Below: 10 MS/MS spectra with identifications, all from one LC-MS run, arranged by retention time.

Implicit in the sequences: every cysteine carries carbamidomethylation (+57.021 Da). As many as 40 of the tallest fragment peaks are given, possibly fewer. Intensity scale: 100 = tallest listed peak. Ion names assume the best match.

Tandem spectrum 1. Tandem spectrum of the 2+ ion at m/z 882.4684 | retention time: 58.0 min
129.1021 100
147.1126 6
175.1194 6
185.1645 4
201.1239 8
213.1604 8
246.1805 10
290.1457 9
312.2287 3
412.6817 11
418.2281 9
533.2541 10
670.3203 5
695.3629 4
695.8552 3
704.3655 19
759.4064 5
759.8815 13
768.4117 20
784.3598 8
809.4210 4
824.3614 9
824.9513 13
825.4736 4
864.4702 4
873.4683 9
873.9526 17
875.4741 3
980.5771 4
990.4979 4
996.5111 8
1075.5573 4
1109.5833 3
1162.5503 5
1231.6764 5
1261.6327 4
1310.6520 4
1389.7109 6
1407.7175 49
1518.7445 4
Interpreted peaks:
- 129.1021: y1-H2O
- 1407.7175: y13
- 768.4117: b7
- 704.3655: y13++
- 873.9526: precursor-NH3++
- 824.9513: y15++
- 759.8815: b14++
- 246.1805: y2
- 533.2541: y5
- 873.4683: precursor-H2O++
- 418.2281: y4
- 201.1239: a2
- 784.3598: y7
- 213.1604: int(LV)
- 996.5111: y9
- 147.1126: y1
- 1389.7109: y13-H2O
- 759.4064: y14-H2O++
- 670.3203: y6
- 1231.6764: b11
- 695.3629: y13-H2O++
- 1310.6520: y12
- 1518.7445: b14
- 185.1645: int(LV-CO)
- 809.4210: b15++
- 864.4702: b8-NH3
- 980.5771: b9
- 1109.5833: y10
- 695.8552: y13-NH3++
Proposed sequence: DIKPSNLLVNHN(deam)GDVK
Reliability: near certain
Other candidates: none close
Modifications: deamidation on N12 | Calculated monoisotopic mass: 1762.9214 Da | Matched intensity: 85% | Species: Marchantia polymorpha | Precursor neutral mass: 1762.922 Da

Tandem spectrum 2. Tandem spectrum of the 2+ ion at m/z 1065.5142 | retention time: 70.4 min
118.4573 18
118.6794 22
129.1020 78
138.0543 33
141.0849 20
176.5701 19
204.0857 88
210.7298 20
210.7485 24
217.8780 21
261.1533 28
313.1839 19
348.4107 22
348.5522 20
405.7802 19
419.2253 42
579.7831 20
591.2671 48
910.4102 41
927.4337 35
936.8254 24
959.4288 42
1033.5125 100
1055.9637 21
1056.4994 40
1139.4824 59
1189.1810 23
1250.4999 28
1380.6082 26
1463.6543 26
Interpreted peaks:
- 129.1020: y1-H2O
- 1139.4824: y13
- 591.2671: y7
- 959.4288: y19++
- 419.2253: y5
- 910.4102: y10
- 1056.4994: precursor-H2O++
- 927.4337: y19-CH4SO++
- 261.1533: y3
- 1250.4999: y14-NH3
- 1463.6543: y16-CH4SO
- 1380.6082: y15
Proposed sequence: VIKDFM(ox)IQGGDFTAGN(deam)GTGGK
Reliability: very likely
Other candidates: none close
Modifications: oxidation on M6 and deamidation on N16 | Calculated monoisotopic mass: 2129.0099 Da | Matched intensity: 48% | Precursor neutral mass: 2129.014 Da

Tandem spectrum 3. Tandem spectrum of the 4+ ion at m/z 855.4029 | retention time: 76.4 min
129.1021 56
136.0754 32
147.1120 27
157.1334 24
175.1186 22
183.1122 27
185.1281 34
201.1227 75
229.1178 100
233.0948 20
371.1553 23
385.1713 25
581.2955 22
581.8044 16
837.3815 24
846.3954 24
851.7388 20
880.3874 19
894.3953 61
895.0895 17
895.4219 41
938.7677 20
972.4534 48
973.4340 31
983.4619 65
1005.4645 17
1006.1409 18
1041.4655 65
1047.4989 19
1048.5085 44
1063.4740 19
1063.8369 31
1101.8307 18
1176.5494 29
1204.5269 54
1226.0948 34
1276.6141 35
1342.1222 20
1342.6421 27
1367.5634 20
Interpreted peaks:
- 229.1178: b2
- 201.1227: a2
- 983.4619: y17++
- 129.1021: y1-H2O
- 972.4534: y25+++
- 1048.5085: y9
- 895.4219: y23+++ 13C
- 1276.6141: y11
- 1226.0948: y21++
- 136.0754: imm(Y)
- 1176.5494: y20++
- 147.1120: y1
- 385.1713: b4-H2O
- 581.2955: y10++
- 938.7677: y24+++
- 233.0948: int(TM)
- 1342.1222: y23++
- 1047.4989: y18++
- 1101.8307: y29+++
- 1005.4645: y26+++
- 895.0895: y23+++
Proposed sequence: IDSSVTMMTVEEKPDVTYNDIGGCKEQIEK picked at isotope +2
Reliability: very likely
Other candidates: none close
Modifications: only the fixed ones | Calculated monoisotopic mass: 3415.5833 Da | Matched intensity: 58% | Species: Marchantia polymorpha | Precursor neutral mass: 3417.582 Da (M+2 peak)

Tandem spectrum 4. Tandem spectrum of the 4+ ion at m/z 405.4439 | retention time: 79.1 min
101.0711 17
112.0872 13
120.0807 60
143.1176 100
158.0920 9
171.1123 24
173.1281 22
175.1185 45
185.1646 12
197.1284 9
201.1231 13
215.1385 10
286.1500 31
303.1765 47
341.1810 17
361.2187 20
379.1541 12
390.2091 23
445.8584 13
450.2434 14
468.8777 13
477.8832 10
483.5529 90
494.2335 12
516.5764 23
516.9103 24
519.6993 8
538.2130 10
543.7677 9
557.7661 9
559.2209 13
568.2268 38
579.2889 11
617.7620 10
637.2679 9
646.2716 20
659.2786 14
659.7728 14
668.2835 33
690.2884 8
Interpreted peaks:
- 143.1176: a2
- 120.0807: imm(F)
- 303.1765: y2
- 175.1185: y1
- 568.2268: y9++
- 668.2835: y11++
- 286.1500: y2-NH3
- 171.1123: b2
- 390.2091: y3
- 173.1281: int(TV-CO)
- 101.0711: imm(Q)
- 659.7728: y11-NH3++
- 659.2786: y11-H2O++
- 559.2209: y9-H2O++
- 112.0872: imm(R-NH3)
- 201.1231: int(TV)
- 617.7620: y10++
- 215.1385: int(IT)
- 158.0920: y1-NH3
- 197.1284: int(VP)
- 519.6993: y8++
Proposed sequence: AVITVPAYFNDSQR with a calcium ion in place of two protons (+37.947 Da); the site is not settled
Reliability: very likely
Other candidates: none close
Precursor neutral mass: 1617.746 Da

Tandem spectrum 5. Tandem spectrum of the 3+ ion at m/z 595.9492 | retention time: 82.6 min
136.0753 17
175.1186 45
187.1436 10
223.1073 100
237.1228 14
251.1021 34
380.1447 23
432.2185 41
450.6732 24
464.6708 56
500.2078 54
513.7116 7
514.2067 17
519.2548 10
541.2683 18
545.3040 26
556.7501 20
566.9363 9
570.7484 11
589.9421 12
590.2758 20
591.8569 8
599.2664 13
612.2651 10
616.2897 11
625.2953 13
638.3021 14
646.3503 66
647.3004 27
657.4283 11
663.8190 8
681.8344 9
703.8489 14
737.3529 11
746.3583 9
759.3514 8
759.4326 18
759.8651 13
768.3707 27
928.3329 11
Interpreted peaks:
- 223.1073: a2
- 646.3503: y6
- 175.1186: y1
- 432.2185: y4
- 251.1021: b2
- 768.3707: y14++
- 545.3040: y5
- 380.1447: b3
- 590.2758: b5
- 759.4326: y7
- 136.0753: imm(Y)
- 638.3021: y12-H2O++
- 703.8489: y13++
- 589.9421: precursor-H2O+++
- 928.3329: b8
- 566.9363: y15+++
Proposed sequence: SYELPDGQVITIGAER and a calcium ion in place of two protons (+37.947 Da), position not fixed by the fragments
Reliability: very likely
Other candidates: none close
Precursor neutral mass: 1784.826 Da

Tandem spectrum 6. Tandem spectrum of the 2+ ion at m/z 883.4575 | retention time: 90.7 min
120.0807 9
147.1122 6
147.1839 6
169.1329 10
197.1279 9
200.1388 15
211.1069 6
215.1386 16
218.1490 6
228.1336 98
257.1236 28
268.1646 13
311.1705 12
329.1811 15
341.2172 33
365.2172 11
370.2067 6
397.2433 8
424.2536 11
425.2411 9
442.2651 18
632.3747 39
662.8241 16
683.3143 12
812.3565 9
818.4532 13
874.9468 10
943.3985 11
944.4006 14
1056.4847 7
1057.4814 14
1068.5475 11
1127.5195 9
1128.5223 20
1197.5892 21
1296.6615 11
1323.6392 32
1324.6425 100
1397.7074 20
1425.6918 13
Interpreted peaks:
- 1324.6425: y12 13C
- 228.1336: b2
- 341.2172: b3
- 1323.6392: y12
- 1128.5223: y10 13C
- 442.2651: b4
- 215.1386: int(LT)
- 200.1388: a2
- 329.1811: int(NLT)
- 944.4006: y8 13C
- 1057.4814: y9 13C
- 268.1646: int(PVA)
- 683.3143: y6
- 311.1705: int(NLT-H2O)
- 424.2536: b4-H2O
- 365.2172: y3
- 943.3985: y8
- 169.1329: int(PV-CO)
- 1127.5195: y10
- 197.1279: int(PV)
- 425.2411: b4-NH3
- 812.3565: y7
- 120.0807: imm(F)
- 1056.4847: y9
- 147.1122: y1
- 211.1069: b2-NH3
- 218.1490: y2
Proposed sequence: INLTPVALMEGTCFAK picked at isotope +1
Reliability: near certain
Other candidates: none close
Modifications: only the fixed ones | Calculated monoisotopic mass: 1763.8950 Da | Matched intensity: 72% | Precursor neutral mass: 1764.900 Da (M+1 peak)

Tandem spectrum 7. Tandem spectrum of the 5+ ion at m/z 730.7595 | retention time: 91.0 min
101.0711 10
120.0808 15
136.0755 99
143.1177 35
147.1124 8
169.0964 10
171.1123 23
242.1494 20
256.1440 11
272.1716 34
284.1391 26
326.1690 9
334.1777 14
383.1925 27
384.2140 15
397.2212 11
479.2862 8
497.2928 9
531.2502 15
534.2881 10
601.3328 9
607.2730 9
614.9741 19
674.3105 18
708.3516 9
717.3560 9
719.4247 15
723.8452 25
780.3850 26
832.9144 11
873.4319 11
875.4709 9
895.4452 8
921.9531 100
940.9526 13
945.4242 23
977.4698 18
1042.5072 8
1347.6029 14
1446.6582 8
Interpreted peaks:
- 921.9531: y16++
- 136.0755: imm(Y)
- 143.1177: a2
- 383.1925: int(PAVD)
- 780.3850: y14++
- 284.1391: int(PW)
- 723.8452: y13++
- 171.1123: b2
- 242.1494: int(LQ)
- 614.9741: y16+++
- 674.3105: y12++
- 977.4698: y17-NH3++
- 334.1777: b3
- 1347.6029: y12
- 873.4319: y15++
- 397.2212: int(PWI)
- 256.1440: int(PW-CO)
- 169.0964: int(PA)
- 101.0711: imm(Q)
- 601.3328: b6
- 326.1690: int(DPL)
- 895.4452: y8
- 1446.6582: y13
- 1042.5072: y18++
- 147.1124: y1
Proposed sequence: GIYPAVDPLDSTSTM(ox)LQPWIVGEEHYETAQGVK picked at isotope +2
Reliability: very likely
Other candidates: none close
Modifications: oxidation on M15 | Calculated monoisotopic mass: 3646.7501 Da | Matched intensity: 74% | Species: Marchantia polymorpha | Precursor neutral mass: 3648.761 Da (M+2 peak)

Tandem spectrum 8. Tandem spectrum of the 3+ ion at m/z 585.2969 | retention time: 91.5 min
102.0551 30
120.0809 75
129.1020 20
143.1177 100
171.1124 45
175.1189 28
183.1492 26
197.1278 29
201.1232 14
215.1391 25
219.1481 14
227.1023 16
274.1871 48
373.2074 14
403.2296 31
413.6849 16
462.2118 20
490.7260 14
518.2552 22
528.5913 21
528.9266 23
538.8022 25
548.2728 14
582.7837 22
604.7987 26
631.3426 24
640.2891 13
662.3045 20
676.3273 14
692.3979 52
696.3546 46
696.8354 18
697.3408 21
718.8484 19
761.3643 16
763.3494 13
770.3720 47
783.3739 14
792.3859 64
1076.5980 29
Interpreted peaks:
- 143.1177: a2
- 120.0809: imm(F)
- 792.3859: y13++
- 274.1871: y2
- 171.1124: b2
- 403.2296: y3
- 102.0551: imm(E)
- 175.1189: y1
- 604.7987: y10++
- 631.3426: y5
- 528.9266: y13+++ 13C
- 518.2552: y4
- 528.5913: y13+++
- 718.8484: y12++
- 201.1232: int(TV)
Proposed sequence: AVFLDLEPTVIDEVR plus a potassium ion in place of a proton (+37.956 Da), site not determined
Reliability: very likely
Other candidates: none close
Precursor neutral mass: 1752.869 Da

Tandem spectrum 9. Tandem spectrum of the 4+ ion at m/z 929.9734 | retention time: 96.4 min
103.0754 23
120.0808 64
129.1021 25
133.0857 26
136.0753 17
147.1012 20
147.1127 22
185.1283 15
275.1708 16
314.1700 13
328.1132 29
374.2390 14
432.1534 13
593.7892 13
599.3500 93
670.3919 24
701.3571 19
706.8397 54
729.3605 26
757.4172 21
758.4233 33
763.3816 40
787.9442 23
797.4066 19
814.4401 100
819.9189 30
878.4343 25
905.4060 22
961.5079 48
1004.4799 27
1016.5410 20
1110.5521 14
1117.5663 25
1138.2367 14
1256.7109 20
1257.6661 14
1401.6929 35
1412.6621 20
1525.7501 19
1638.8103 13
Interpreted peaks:
- 814.4401: y8
- 599.3500: y5
- 120.0808: imm(F)
- 706.8397: b13++
- 961.5079: y9
- 763.3816: b14++
- 1401.6929: y13
- 758.4233: y7 13C
- 819.9189: b15++
- 328.1132: int(PDD)
- 729.3605: b7
- 129.1021: y1-H2O
- 670.3919: y6
- 147.1127: y1
- 757.4172: y7
- 1412.6621: b13
- 1525.7501: b14
- 701.3571: y13++
- 797.4066: y8-NH3
- 275.1708: y2
- 185.1283: b2
- 374.2390: y3
- 314.1700: b3
Proposed sequence: ALEMANVKPEDVDLILLCTSTPDDLFGSAPQVQK picked at isotope +2
Reliability: very likely
Other candidates: none close
Modifications: only the fixed ones | Calculated monoisotopic mass: 3713.8532 Da | Matched intensity: 70% | Species: Marchantia polymorpha | Precursor neutral mass: 3715.864 Da (M+2 peak)

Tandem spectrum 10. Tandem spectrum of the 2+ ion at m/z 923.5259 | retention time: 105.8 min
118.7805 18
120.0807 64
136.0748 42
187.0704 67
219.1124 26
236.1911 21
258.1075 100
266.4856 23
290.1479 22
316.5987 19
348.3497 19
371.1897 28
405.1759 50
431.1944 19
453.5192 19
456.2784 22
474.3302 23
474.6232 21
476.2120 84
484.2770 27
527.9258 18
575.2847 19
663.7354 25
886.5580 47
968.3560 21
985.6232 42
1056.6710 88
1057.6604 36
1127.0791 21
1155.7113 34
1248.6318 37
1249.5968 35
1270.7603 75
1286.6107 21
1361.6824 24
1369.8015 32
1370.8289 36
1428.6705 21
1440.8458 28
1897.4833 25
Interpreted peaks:
- 258.1075: b3
- 1056.6710: y10
- 476.2120: b5
- 1270.7603: y12
- 187.0704: b2
- 120.0807: imm(F)
- 405.1759: b4
- 886.5580: y8
- 985.6232: y9
- 1440.8458: y14
- 219.1124: int(AF)
- 474.3302: y4
- 290.1479: int(AAF)
- 575.2847: b6
Proposed sequence: DAAFAVDVAVDALITLLK picked at isotope +1
Reliability: near certain
Other candidates: none close
Modifications: none | Calculated monoisotopic mass: 1844.0295 Da | Matched intensity: 53% | Precursor neutral mass: 1845.037 Da (M+1 peak)

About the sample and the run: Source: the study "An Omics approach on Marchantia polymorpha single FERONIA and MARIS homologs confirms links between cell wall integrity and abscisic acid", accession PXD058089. This one is from Marchantia polymorpha. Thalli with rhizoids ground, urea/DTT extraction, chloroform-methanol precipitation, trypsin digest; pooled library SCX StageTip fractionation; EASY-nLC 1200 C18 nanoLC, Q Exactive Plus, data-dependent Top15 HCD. The digestion used trypsin. Instrument = Q Exactive Plus; fragmentation = HCD.